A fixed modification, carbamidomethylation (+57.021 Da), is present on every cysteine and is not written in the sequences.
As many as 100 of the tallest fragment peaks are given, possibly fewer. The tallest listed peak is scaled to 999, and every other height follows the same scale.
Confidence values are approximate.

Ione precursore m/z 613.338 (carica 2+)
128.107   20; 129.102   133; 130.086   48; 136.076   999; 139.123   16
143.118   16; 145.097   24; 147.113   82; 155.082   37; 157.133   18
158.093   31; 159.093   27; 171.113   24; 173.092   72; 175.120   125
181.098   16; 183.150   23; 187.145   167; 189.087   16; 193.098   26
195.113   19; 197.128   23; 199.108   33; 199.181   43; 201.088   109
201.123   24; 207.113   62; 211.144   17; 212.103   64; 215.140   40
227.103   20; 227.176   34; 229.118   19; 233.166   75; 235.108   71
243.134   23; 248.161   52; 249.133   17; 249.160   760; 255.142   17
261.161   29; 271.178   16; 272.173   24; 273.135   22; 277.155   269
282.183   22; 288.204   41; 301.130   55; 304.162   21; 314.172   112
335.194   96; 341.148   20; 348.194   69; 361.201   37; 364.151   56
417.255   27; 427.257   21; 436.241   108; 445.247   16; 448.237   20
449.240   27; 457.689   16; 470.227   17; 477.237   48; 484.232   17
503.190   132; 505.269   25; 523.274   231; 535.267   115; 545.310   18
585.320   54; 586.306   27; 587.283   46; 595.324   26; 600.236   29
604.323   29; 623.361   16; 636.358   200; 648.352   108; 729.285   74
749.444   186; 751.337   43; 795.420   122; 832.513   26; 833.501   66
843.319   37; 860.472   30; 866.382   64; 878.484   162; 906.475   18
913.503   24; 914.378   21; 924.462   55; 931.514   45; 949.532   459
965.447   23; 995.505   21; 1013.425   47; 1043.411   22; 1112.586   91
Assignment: LYAELLSTSTK
Assignment confidence: confident
Formula: C55H92N12O19
Calculated mass: 1224.6602 Da
Share of listed intensity explained: 59%
Backbone bonds with an ion: 10 of 10
Observed mass: 1224.661 Da
Explained peaks: y1 147.113 | y2 248.161 | y3 335.194 | y4 436.241 | y5 523.274 | y6 636.358 | y7 749.444 | y8 878.484 | y10 1112.586 | b2 277.155 | b3 348.194 | b4 477.237 | y1-H2O 129.102 | y1-NH3 130.086 | y5-H2O 505.269 | y8-H2O 860.472 | y9-H2O 931.514 | a2 249.160 | a4 449.240 | int(AE-CO) 173.092 | int(ST) 189.087 | int(LL-CO) 199.181 | int(AE) 201.088 | int(LS) 201.123 | int(YA-CO) 207.113 | int(EL-CO) 215.140 | int(LL) 227.176 | int(YA) 235.108 | int(EL) 243.134 | int(AEL) 314.172 | int(YAE) 364.151 | int(AELL) 427.257 | immonium Y 136.076

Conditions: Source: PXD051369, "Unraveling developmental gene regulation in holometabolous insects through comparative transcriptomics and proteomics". The sample material stems from Bombyx mori. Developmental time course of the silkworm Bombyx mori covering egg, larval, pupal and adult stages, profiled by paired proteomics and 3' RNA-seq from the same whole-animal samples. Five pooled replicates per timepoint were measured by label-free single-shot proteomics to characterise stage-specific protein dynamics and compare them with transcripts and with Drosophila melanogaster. Experimental condition: material: whole animal; time: pupa, day 3 post-pupation; stage: pupa. Proteins were proteolysed with trypsin. MS/MS on Orbitrap Exploris 480, fragmentation by HCD.